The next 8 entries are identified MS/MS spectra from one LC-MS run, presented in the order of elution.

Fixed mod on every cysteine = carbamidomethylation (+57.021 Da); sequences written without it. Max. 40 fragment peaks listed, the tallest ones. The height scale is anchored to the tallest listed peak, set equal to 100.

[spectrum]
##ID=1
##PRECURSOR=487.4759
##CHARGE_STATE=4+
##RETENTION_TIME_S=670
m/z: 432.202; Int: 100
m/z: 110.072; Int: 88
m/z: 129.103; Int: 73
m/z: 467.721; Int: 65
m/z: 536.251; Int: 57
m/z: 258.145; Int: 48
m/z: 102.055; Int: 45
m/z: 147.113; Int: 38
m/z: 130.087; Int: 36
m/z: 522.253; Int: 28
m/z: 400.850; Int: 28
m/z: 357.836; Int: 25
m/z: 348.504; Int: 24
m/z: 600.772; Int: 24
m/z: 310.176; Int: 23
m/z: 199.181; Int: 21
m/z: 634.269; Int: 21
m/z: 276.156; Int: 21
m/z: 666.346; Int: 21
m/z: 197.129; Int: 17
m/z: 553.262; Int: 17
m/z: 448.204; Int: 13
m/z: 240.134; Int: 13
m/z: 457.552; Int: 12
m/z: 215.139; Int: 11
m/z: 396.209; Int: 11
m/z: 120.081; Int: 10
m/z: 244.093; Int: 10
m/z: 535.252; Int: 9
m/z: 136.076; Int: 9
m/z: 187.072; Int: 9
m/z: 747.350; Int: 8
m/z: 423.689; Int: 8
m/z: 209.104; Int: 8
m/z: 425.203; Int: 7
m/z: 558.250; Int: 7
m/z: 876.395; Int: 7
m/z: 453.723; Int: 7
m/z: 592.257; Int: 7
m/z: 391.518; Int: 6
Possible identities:
1. RSSSRSSDAHELGEGDEK (high)
Fragment assignments:
- y1, 147.113
- y2, 276.156
- y4, 448.204
- y6, 634.269
- y7, 747.350
- y8, 876.395
- b8^2+, 432.202
- b9^2+, 467.721
- b10^2+, 536.251
- b10^3+, 357.836
- b11^2+, 600.772
- b11^3+, 400.850
- b13^3+, 457.552
- y1-18, 129.103
- y1-17, 130.087
- y2-18, 258.145
- b8-17^2+, 423.689
- b11-17^2+, 592.257
- int DA, 187.072
- int AH, 209.104
- int GEG, 244.093
- immonium E, 102.055
- immonium H, 110.072

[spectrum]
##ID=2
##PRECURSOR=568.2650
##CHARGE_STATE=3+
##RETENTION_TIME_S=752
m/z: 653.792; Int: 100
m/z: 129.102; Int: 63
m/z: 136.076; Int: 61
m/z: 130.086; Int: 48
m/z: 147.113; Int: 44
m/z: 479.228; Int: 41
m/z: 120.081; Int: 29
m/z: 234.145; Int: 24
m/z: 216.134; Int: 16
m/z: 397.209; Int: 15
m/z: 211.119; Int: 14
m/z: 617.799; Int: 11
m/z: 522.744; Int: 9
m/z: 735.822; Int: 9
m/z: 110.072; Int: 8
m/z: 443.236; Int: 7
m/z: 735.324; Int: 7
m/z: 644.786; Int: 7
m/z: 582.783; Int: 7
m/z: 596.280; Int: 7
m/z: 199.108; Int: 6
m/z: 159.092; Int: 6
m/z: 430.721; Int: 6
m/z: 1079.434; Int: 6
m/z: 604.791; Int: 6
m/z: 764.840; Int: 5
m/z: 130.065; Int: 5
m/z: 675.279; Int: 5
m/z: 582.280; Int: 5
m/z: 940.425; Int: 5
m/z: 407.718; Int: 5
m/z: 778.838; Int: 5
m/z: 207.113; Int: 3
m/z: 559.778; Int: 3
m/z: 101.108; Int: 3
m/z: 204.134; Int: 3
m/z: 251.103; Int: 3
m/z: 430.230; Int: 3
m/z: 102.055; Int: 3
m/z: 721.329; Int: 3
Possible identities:
1. ARSQNREDSFDYSK (high)
Fragment assignments:
- y1, 147.113
- y2, 234.145
- y3, 397.209
- y3^2+, 199.108
- b4, 443.236
- b8^2+, 479.228
- b9^2+, 522.744
- b10^2+, 596.280
- b11^2+, 653.792
- b12^2+, 735.324
- b13^2+, 778.838
- y1-18, 129.102
- y1-17, 130.086
- y2-18, 216.134
- b2-17, 211.119
- b8-17, 940.425
- b11-18^2+, 644.786
- int YS, 251.103
- immonium K, 101.108
- immonium E, 102.055
- immonium F, 120.081
- immonium Y, 136.076
- b12^2+ isotope, 735.822

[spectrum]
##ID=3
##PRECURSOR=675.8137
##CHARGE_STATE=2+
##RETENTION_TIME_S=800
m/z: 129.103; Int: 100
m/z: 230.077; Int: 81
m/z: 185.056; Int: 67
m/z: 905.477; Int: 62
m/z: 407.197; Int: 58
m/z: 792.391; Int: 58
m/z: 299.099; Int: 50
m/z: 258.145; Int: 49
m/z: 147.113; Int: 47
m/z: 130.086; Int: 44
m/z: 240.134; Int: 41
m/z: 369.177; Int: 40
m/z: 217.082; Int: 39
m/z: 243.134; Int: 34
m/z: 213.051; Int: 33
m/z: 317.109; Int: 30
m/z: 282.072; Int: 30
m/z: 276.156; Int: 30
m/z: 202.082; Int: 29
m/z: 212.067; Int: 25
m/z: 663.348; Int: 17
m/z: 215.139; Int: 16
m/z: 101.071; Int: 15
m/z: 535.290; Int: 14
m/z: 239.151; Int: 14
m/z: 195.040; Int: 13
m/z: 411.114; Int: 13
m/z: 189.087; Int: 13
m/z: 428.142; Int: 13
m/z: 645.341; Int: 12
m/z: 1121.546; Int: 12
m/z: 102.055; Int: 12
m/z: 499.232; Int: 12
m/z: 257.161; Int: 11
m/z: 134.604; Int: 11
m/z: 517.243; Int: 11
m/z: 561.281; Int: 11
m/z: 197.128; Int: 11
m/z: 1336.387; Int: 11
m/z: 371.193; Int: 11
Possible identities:
1. DNSELEQKMEK (high)
Fragment assignments:
- y1, 147.113
- y2, 276.156
- y3, 407.197
- y4, 535.290
- y5, 663.348
- y6, 792.391
- y7, 905.477
- y9, 1121.546
- y9^2+, 561.281
- b2, 230.077
- b3, 317.109
- y1-18, 129.103
- y1-17, 130.086
- y2-18, 258.145
- y5-18, 645.341
- b2-18, 212.067
- b2-17, 213.051
- b3-18, 299.099
- b4-18, 428.142
- a2, 202.082
- int SE-28, 189.087
- int EL-28, 215.139
- int SE, 217.082
- int EL, 243.134
- int QK, 257.161
- int LEQ, 371.193
- int EQKM, 517.243
- immonium Q, 101.071
- immonium E, 102.055

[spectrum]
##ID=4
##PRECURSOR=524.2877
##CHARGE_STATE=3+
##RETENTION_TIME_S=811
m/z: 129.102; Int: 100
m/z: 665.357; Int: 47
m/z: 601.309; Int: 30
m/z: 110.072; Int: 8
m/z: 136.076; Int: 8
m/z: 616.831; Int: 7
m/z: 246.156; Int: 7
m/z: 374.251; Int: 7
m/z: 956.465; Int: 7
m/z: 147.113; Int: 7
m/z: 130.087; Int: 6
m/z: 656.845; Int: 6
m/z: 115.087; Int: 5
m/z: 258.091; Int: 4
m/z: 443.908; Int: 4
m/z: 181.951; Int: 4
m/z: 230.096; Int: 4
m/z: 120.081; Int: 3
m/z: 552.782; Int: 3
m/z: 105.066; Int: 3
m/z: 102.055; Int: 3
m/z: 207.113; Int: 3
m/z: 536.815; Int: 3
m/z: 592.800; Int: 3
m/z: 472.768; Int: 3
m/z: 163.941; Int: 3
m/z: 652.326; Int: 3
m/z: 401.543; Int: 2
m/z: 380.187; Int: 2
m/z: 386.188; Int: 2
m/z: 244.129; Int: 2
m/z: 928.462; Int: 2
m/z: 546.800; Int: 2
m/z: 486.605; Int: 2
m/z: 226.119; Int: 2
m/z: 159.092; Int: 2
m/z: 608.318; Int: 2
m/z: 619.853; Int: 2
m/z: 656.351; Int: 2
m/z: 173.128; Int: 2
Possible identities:
1. [Acetyl]-AKPCGVRLSGEARK (fairly high)
Fragment assignments:
- y1, 147.113
- y3, 374.251
- y10^2+, 536.815
- y11^2+, 616.831
- y12^2+, 665.357
- y12^3+, 443.908
- y13^3+, 486.605
- y1-18, 129.102
- y1-17, 130.087
- y11-17^2+, 608.318
- y12-18^2+, 656.351
- y12-17^2+, 656.845
- int KPC, 386.188
- immonium E, 102.055

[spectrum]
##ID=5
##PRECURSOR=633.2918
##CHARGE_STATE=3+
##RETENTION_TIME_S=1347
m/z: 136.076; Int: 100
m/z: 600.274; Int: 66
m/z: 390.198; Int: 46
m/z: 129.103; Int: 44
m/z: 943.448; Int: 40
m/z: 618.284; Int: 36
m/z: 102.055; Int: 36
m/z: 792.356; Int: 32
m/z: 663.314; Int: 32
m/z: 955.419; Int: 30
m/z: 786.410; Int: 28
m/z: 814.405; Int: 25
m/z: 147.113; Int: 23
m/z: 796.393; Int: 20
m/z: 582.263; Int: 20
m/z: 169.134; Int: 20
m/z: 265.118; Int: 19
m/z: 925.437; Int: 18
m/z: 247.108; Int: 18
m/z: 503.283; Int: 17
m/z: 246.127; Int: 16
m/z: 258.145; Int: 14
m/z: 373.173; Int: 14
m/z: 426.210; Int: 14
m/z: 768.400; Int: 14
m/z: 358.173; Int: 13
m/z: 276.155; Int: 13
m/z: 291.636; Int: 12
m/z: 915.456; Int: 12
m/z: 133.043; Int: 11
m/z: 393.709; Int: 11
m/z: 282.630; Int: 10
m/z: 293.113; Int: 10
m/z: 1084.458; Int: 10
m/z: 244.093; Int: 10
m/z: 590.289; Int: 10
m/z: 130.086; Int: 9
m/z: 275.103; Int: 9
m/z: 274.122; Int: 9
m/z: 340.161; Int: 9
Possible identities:
1. EASRSSPVEYECINEK (high)
Fragment assignments:
- y1, 147.113
- y2, 276.155
- y3, 390.198
- y4, 503.283
- y5, 663.314
- y6, 792.356
- y7, 955.419
- y8, 1084.458
- b6, 618.284
- b7^2+, 358.173
- b8, 814.405
- b9, 943.448
- y1-18, 129.103
- y1-17, 130.086
- y2-18, 258.145
- y3-17, 373.173
- b4-18, 426.210
- b6-18, 600.274
- b8-18, 796.393
- b9-18, 925.437
- a1, 102.055
- a6, 590.289
- a8, 786.410
- a9, 915.456
- int NE, 244.093
- int CI-28, 246.127
- int EY-28, 265.118
- int CI, 274.122
- int EY-18, 275.103
- int EY, 293.113
- immonium C(cam), 133.043
- immonium Y, 136.076

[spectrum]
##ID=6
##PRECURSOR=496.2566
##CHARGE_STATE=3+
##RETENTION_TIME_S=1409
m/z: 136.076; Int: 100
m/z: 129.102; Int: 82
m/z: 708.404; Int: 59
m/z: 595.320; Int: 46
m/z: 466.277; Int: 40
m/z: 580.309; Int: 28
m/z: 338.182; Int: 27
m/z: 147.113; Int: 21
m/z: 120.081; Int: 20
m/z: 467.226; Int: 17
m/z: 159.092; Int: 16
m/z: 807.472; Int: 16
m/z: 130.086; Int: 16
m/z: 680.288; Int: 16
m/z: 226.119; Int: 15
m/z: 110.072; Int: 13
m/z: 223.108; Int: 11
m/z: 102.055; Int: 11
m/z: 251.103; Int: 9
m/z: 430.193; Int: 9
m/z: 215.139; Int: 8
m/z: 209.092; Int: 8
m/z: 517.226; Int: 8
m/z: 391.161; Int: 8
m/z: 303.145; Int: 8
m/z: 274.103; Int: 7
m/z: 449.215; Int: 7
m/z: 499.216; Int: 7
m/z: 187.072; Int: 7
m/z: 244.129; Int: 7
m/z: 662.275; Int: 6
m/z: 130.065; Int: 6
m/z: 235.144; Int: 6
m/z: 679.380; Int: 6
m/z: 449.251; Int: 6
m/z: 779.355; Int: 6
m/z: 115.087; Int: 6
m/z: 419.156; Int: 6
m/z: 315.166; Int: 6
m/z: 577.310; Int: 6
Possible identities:
1. DKADSYVLEYRK (high)
Fragment assignments:
- y1, 147.113
- y3, 466.277
- y4, 595.320
- y5, 708.404
- y6, 807.472
- b2, 244.129
- b3, 315.166
- b4, 430.193
- b5, 517.226
- b6, 680.288
- b7, 779.355
- y1-18, 129.102
- y1-17, 130.086
- y3-17, 449.251
- y4-18, 577.310
- b2-18, 226.119
- b5-18, 499.216
- b6-18, 662.275
- int AD, 187.072
- int SY-28, 223.108
- int SY, 251.103
- int ADS, 274.103
- int EYR, 449.215
- immonium E, 102.055
- immonium Y, 136.076

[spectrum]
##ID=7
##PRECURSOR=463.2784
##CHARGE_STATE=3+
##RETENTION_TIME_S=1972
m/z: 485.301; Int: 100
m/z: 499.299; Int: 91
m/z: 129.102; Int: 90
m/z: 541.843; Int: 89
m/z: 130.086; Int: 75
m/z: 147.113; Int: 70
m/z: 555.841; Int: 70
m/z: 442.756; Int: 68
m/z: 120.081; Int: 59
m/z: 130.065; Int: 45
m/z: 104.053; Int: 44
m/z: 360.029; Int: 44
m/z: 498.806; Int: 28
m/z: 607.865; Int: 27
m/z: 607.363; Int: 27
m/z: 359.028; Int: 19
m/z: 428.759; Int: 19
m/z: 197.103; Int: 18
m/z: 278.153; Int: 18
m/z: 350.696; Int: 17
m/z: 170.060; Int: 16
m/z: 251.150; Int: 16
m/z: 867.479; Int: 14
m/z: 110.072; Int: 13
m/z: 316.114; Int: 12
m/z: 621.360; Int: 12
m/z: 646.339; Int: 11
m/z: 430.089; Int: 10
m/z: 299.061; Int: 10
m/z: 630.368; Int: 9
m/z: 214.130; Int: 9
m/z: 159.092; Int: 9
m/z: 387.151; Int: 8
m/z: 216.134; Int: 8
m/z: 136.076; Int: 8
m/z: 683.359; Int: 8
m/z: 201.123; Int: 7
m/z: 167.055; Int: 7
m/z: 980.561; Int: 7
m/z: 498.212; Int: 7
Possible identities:
1. GRVSGSRLAILMK (high)
Fragment assignments:
- y1, 147.113
- y2, 278.153
- b2, 214.130
- b7^2+, 350.696
- b9^2+, 442.756
- b10^2+, 499.299
- b11^2+, 555.841
- b12^2+, 621.360
- y1-18, 129.102
- y1-17, 130.086
- b2-17, 197.103
- b7-17, 683.359
- b9-17, 867.479
- b10-17, 980.561
- immonium M, 104.053

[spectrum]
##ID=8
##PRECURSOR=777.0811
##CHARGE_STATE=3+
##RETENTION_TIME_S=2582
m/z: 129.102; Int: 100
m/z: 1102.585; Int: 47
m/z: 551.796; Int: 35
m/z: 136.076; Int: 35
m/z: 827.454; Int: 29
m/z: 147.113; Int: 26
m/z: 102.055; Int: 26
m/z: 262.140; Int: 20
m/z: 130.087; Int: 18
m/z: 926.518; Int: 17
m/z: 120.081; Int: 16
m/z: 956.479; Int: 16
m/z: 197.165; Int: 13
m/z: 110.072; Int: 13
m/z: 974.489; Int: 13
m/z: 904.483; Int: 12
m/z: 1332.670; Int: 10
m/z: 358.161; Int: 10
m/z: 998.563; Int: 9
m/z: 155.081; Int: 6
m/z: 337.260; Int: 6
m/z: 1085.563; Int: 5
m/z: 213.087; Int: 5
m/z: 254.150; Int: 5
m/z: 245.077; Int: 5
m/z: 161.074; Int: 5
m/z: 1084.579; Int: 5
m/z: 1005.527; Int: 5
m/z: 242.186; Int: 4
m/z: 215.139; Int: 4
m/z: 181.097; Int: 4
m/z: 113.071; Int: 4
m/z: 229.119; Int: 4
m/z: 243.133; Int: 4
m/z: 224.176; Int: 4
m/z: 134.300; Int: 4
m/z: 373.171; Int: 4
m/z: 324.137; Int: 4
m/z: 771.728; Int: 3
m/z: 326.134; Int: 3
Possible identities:
1. KLLEDVEVATEPTGSRTIQDK (fairly high)
Fragment assignments:
- y1, 147.113
- y2, 262.140
- y8, 904.483
- y9, 1005.527
- y10, 1102.585
- y10^2+, 551.796
- y12, 1332.670
- b2, 242.186
- b7, 827.454
- b8, 926.518
- y1-18, 129.102
- y1-17, 130.087
- y3-17, 373.171
- y10-18, 1084.579
- y10-17, 1085.563
- b2-18, 224.176
- b3-18, 337.260
- int TI, 215.139
- int VE, 229.119
- int LE, 243.133
- int ED, 245.077
- int LED, 358.161
- immonium E, 102.055

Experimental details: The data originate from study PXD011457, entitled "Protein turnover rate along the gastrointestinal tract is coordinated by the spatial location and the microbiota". In terms of species, the sample is from Mus musculus. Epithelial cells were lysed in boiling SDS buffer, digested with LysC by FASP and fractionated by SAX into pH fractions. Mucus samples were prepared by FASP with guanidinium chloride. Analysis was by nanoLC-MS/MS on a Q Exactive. Sample conditions: fraction: SAX fraction pH 3. Fragmented using HCD.